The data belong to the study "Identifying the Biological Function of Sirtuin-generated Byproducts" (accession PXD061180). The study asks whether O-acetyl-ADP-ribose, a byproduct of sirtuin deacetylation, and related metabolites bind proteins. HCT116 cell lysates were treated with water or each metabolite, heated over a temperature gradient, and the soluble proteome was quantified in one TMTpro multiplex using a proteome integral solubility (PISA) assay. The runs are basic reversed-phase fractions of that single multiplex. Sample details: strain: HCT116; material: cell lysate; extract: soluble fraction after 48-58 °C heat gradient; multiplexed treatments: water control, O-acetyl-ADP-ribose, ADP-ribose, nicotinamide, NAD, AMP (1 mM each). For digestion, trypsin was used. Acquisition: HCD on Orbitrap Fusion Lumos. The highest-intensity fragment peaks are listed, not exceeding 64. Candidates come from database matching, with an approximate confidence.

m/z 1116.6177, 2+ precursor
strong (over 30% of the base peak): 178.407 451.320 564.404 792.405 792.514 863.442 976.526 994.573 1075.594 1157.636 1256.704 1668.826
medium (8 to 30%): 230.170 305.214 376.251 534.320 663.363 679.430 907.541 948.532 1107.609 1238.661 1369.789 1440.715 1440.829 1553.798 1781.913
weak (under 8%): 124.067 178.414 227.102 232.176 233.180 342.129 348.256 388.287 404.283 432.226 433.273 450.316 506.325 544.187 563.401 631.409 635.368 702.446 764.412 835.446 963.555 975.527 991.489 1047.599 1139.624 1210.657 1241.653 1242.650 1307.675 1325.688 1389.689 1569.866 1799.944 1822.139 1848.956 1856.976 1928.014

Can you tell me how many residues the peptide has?
Residue count: 15.

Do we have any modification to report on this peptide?
Yes, the peptide has a TMTpro tag on the N-terminus and a TMTpro tag on K15.

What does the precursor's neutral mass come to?
Applying (m/z − 1.00728) × 2 yields 2231.221 Da.

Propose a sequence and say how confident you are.
#1 (tmtpro)-AGTEEAIVYSDIDLK(tmtpro), 99%

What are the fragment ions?
tag ion = 305.214; a1 = 348.256; b1 = 376.251; b2 = 433.273; y1 = 451.320; a3 = 506.325; b3 = 534.320; y2 = 564.404; a4 = 635.368; b4 = 663.363; y3 = 679.430; a5 = 764.412; b5 = 792.405; y4 = 792.514; a6 = 835.446; b6 = 863.442; y5 = 907.541; a7 = 948.532; b7 = 976.526; y6 = 994.573; a8 = 1047.599; b8 = 1075.594; parent-H2O 2+ = 1107.609; y7-H2O = 1139.624; y7 = 1157.636; a9 = 1210.657; b9 = 1238.661; y8 = 1256.704; b10-H2O = 1307.675; b10 = 1325.688; y9 = 1369.789; b11 = 1440.715; y10 = 1440.829; b12 = 1553.798; y11 = 1569.866; b13 = 1668.826; b14 = 1781.913; y13 = 1799.944; y14 = 1856.976

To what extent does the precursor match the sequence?
Theory gives m/z 1116.6164; the error is then +1.2 ppm.

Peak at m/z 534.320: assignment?
The identity of the m/z 534.320 peak is b3: the first 3 residues (AGT), charge 1+.

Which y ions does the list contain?
y1, y2, y3, y4, y5, y6, y7, y8, y9, y10, y11, y13 and y14.

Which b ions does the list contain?
b1, b2, b3, b4, b5, b6, b7, b8, b9, b10, b11, b12, b13 and b14.